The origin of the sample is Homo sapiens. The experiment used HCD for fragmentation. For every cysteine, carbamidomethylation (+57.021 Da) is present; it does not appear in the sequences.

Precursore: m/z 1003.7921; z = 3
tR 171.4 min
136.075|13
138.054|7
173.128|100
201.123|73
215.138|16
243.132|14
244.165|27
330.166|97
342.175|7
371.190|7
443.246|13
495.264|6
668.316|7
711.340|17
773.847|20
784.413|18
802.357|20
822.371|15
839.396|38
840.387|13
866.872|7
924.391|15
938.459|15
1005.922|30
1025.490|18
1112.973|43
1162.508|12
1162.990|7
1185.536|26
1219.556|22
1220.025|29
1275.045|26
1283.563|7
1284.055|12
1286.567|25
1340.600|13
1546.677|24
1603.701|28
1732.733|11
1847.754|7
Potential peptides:
#1 SIEIQNVDVYDEGPYTCSVQTDNHPK via the M+1 peak (90%)
PTMs: only the fixed ones; Formula: C128H194N34O48S; Share of listed intensity explained: 90%; Bond coverage: 18 of 25; Stretches of unproven order: S1-I2, Q5-N6, D8-V9, P14-Y15, T21-D22, N23-H24, P25-K26
Fragment ions: 136.075 is imm. Y; 173.128 is a2; 201.123 is b2; 215.138 is int IE-28; 243.132 is int IE; 244.165 is y2; 330.166 is b3; 342.175 is int QNV; 371.190 is int EIQ; 443.246 is b4; 495.264 is y4; 668.316 is b6-17; 711.340 is y6; 773.847 is y13^2; 784.413 is b7; 802.357 is y14^2; 822.371 is y7-17; 839.396 is y7; 866.872 is y15^2; 924.391 is y16^2; 938.459 is y8; 1005.922 is y17^2; 1025.490 is y9; 1112.973 is y19^2; 1162.508 is y20^2; 1185.536 is y10; 1275.045 is y22-17^2; 1283.563 is y22^2; 1284.055 is y22^2 13C; 1286.567 is y11; 1546.677 is y13; 1603.701 is y14; 1732.733 is y15; 1847.754 is y16